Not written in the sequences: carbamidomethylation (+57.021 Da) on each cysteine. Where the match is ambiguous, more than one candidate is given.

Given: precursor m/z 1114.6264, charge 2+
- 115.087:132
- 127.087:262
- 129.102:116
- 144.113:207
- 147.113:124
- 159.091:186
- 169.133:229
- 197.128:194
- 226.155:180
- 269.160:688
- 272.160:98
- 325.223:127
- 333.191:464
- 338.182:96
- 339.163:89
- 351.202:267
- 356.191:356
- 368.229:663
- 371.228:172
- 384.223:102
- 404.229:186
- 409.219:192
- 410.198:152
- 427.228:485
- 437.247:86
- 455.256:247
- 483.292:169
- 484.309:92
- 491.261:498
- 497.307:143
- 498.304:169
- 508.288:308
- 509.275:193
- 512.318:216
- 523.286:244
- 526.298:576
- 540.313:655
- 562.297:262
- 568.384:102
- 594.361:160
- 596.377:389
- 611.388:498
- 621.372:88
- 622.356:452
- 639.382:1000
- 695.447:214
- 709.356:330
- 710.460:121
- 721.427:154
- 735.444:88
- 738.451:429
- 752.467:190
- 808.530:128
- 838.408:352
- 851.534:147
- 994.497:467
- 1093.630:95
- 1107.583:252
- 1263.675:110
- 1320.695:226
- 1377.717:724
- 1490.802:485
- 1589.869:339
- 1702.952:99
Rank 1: VPK[Carbamyl]SAIVLGGGVIGVEFASAWK
Probability: 90%
Theoretical neutral mass: 2227.2365 Da
Matched intensity: 77%
Bonds covered: 17 of 21
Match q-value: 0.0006
Protein: Dihydrolipoyl dehydrogenase (pdhL, Q9S2Q6)
Protein positions: 195-216
Species: Streptomyces coelicolor
Neutral mass: 2227.238 Da
Residues whose order the peaks leave open: V1-P2, G11-V12, G14-V15, E16-F17
Fragment annotation: 129.102 y1-H2O+, 147.113 y1+, 159.091 W immonium, 169.133 a2+, 197.128 b2+, 269.160 PK[Carbamyl] internal, 272.160 SAI internal, 333.191 y2+, 338.182 PK[Carbamyl]S-H2O internal, 351.202 b3-NH3+, 356.191 PK[Carbamyl]S internal, 368.229 b3+, 371.228 SAIV internal, 404.229 y3+, 427.228 PK[Carbamyl]SA internal, 437.247 b4-H2O+, 455.256 b4+, 491.261 y4+, 498.304 a5+, 508.288 b5-H2O+, 509.275 b5-NH3+, 526.298 b5+, 540.313 PK[Carbamyl]SAI internal, 562.297 y5+, 611.388 a6+, 621.372 b6-H2O+, 622.356 b6-NH3+, 639.382 b6+, 710.460 a7+, 721.427 b7-NH3+, 738.451 b7+, 838.408 y7+, 851.534 b8+, 994.497 y9+, 1107.583 y10+, 1263.675 y12+, 1320.695 y13+, 1377.717 y14+, 1490.802 y15+, 1589.869 y16+, 1702.952 y17+

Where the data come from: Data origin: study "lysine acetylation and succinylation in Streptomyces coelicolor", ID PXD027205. The biological material was derived from Streptomyces coelicolor. Experimental condition: strain: M145; material: mycelium cells; medium: TSB with 50 mM glucose; time: log phase, 2 days. Digestion protease: trypsin. Acquired on Q Exactive HF-X with HCD.